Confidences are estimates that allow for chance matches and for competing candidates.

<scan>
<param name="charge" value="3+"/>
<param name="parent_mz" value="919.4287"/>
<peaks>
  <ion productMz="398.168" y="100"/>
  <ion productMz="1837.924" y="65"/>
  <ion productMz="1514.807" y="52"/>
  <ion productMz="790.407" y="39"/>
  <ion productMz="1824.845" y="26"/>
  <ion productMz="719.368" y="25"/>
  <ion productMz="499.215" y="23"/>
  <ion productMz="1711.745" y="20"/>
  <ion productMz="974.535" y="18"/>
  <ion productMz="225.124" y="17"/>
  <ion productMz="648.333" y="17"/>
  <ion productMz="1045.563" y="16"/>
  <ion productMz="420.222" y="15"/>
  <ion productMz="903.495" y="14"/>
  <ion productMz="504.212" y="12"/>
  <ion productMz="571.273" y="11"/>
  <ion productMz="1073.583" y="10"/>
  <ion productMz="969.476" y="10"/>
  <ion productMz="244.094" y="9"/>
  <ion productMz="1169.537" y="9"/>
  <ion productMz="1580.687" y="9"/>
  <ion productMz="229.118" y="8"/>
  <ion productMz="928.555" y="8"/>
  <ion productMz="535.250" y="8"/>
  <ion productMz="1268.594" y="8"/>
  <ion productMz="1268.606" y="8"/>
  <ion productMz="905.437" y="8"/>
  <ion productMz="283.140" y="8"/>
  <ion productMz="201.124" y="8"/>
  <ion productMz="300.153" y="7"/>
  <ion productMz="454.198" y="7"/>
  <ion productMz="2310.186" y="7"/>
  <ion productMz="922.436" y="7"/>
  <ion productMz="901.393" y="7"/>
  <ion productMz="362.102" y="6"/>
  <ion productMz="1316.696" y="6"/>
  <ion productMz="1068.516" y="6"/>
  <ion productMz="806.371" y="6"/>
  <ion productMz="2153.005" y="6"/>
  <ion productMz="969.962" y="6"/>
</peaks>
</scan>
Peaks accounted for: b2 244.09, y4 420.22, b4-H2O 454.20, y5 535.25, b5 571.27, y6 648.33, y7 719.37, y8 790.41, y9 903.50, b8 922.44, y10 974.54, y11 1045.56, b14 1580.69, b15 1711.75
Candidate peptides:
- ENIDVFGFELDDADMAAIAALDSGTR: good
PTMs: none
Elemental formula: C118H182N30O44S
Error: -0.2 ppm
Matched intensity: 33%
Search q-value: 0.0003
Source protein: Oxidoreductase (SRIMR7_06820, A0ABY3YW23)
Organism: Streptomyces rimosus
Observed mass: 2755.264 Da
Residues the ladder does not order: E1-N2, I3-V5, F6-F8, E9-D14, S23-R26

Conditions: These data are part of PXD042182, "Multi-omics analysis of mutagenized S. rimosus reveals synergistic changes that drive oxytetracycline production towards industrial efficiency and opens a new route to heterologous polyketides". Sample from Streptomyces rimosus subsp. rimosus. Experimental condition: material: cells. The peptides result from digestion with trypsin. The mass spectrometer was Q Exactive HF. Charge deconvolution was applied to those fragments whose charge was readable.